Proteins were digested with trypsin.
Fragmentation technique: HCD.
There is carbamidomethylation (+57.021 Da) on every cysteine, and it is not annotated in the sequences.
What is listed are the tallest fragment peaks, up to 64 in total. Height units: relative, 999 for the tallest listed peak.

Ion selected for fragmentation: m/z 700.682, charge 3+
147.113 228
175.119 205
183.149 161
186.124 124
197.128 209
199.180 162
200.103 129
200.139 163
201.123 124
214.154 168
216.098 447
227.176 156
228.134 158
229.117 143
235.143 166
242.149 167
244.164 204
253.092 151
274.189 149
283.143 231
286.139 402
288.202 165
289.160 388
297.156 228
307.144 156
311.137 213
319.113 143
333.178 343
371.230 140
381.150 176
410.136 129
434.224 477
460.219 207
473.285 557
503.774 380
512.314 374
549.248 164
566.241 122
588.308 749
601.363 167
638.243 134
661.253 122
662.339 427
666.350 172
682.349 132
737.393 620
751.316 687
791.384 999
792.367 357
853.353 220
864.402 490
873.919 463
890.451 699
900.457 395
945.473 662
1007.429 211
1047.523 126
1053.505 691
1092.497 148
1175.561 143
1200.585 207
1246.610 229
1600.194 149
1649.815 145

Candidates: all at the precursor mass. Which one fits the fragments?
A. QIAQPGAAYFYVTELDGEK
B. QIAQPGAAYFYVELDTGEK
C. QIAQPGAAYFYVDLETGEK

B

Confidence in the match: secure, 98%
Assignments: 791.38 = y7; 890.45 = y8; 1053.51 = y9; 737.39 = b8; 434.22 = y4; 662.34 = y6; 900.46 = b9; 333.18 = y3; 297.16 = int. AQP; 147.11 = y1; 1200.59 = y10; 460.22 = int. PGAAY; 666.35 = b7; 214.15 = a2; 242.15 = b2; 549.25 = y5; 1649.82 = b15-NH3; 200.10 = int. GAA; 1047.52 = b10